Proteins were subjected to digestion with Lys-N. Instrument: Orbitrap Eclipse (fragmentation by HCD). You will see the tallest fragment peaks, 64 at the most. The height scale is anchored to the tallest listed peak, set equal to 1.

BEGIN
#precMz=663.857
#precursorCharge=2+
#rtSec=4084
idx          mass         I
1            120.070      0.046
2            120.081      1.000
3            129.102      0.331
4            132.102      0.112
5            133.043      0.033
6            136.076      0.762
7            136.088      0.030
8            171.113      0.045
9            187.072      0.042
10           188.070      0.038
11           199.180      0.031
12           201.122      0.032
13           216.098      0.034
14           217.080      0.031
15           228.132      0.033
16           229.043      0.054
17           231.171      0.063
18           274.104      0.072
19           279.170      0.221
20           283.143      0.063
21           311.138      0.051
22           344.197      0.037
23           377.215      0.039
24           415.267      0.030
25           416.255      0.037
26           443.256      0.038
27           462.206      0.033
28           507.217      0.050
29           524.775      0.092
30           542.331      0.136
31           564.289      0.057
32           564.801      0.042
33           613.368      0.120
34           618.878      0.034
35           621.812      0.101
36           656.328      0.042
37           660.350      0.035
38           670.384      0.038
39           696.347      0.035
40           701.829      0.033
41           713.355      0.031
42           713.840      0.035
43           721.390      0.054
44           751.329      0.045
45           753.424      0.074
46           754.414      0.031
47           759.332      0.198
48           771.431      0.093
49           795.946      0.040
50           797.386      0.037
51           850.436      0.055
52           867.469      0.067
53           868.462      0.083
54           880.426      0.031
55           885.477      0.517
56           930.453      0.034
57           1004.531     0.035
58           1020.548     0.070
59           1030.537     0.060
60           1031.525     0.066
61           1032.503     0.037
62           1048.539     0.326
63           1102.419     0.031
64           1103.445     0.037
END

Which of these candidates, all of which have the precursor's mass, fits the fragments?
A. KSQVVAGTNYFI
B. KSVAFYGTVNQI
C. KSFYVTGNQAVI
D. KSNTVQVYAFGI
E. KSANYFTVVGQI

Candidate A, KSQVVAGTNYFI. b and y ions matched: 11 for A, 1 for B, 2 for C, 1 for D and 3 for E.

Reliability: near certain, 99%
Peaks accounted for: immonium F = 120.081; y1 = 132.102; immonium Y = 136.076; int VA = 171.113; int SQ = 216.098; int QV = 228.132; y2 = 279.170; int YF-CO = 283.143; int YF = 311.138; b3 = 344.197; b8-H2O 2+ = 377.215; a4 = 415.267; b4 = 443.256; b10 2+ = 524.775; b5 = 542.331; b6 = 613.368; b7 = 670.384; y6-H2O = 696.347; b8-H2O = 753.424; b8-NH3 = 754.414; b8 = 771.431; b9-H2O = 867.469; b9-NH3 = 868.462; b9 = 885.477; a10 = 1020.548; b10-H2O = 1030.537; b10-NH3 = 1031.525; b10 = 1048.539